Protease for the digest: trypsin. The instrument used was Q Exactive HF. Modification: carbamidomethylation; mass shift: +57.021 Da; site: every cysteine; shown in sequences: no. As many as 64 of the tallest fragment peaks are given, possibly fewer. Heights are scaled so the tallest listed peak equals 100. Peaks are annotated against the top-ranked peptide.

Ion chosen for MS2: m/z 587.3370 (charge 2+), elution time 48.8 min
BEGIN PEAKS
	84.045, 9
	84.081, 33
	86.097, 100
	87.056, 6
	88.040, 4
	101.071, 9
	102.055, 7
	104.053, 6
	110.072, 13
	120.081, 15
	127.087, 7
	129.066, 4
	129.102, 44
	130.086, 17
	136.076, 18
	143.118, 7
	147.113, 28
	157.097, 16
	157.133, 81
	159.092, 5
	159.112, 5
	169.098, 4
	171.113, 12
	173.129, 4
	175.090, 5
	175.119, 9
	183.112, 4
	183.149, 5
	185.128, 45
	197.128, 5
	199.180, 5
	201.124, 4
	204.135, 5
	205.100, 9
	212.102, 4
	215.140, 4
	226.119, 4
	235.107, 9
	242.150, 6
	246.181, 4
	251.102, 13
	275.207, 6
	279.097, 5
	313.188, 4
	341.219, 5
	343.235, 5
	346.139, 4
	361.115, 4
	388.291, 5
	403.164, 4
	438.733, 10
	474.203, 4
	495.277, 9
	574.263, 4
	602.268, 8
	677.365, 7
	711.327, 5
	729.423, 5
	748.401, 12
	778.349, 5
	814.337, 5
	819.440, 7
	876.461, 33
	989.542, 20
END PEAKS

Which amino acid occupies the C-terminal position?
K (lysine).

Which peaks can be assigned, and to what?
147.113 y1, 275.207 y2, 388.291 y3, 677.365 y5, 748.401 y6, 819.440 y7, 876.461 y8, 438.733 y8^2, 989.542 y9, 495.277 y9^2, 185.128 b2, 129.102 y1-H2O, 130.086 y1-NH3, 157.133 a2, 101.071 int GA-CO, 129.066 int GA, 143.118 int LG-CO, 171.113 int LG, 242.150 int LGA, 313.188 int LGAA, 361.115 int ACE, 403.164 int CEL, 474.203 int ACEL, 84.045 E-H2O immonium, 84.081 K-NH3 immonium, 86.097 L/I immonium, 102.055 E immonium

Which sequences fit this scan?
AILGAACELKK
Chance of being right: 99%
Close rivals: none in contention

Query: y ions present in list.
y1, y2, y3, y5, y6, y7, y8 and y9.

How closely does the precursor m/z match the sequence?
The mass error is +0.6 ppm, as the calculated m/z is 587.3366.